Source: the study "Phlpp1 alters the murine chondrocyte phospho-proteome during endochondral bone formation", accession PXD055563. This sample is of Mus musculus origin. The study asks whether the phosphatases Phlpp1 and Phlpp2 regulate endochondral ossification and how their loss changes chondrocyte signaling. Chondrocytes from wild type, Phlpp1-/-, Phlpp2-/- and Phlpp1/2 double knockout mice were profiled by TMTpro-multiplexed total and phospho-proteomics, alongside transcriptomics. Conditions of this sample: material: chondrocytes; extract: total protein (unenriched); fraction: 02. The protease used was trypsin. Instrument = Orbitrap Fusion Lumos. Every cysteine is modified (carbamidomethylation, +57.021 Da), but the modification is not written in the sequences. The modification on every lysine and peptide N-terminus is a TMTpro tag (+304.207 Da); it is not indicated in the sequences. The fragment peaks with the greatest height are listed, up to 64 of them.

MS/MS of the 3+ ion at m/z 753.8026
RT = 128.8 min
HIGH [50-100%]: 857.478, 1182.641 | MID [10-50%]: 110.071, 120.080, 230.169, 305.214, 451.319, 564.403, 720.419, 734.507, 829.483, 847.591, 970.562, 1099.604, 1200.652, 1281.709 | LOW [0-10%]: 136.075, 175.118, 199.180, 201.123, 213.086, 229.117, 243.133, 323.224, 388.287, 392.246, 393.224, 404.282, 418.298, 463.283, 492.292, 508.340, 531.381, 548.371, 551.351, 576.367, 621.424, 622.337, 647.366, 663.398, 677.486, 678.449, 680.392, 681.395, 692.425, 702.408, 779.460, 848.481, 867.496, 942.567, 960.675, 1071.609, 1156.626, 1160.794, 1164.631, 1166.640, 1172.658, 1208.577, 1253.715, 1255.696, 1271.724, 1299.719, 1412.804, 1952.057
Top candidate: SALSGHLETVILGLLK
Assignment confidence: almost certain, 99%
Modifications: only the fixed ones; Explained intensity: 78%; Cleavages seen: 15 of 15; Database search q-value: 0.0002; Source protein: Annexin A2 (Anxa2, P07356)
What each peak is: immonium H = 110.071; internal LS = 201.123; internal LE = 243.133; tag ion = 305.214; b1 = 392.246; y1 = 451.319; b2 = 463.283; a3 = 548.371; y2 = 564.403; b3 = 576.367; b4 = 663.398; y3 = 677.486; a5 = 692.425; b5-H2O = 702.408; b5 = 720.419; y4 = 734.507; a6 = 829.483; y5 = 847.591; b6 = 857.478; a7 = 942.567; y6 = 960.675; b7 = 970.562; a8 = 1071.609; b8 = 1099.604; y8 = 1160.794; a9 = 1172.658; b9-H2O = 1182.641; b9 = 1200.652; a10 = 1271.724; b10-H2O = 1281.709; b10 = 1299.719; b11 = 1412.804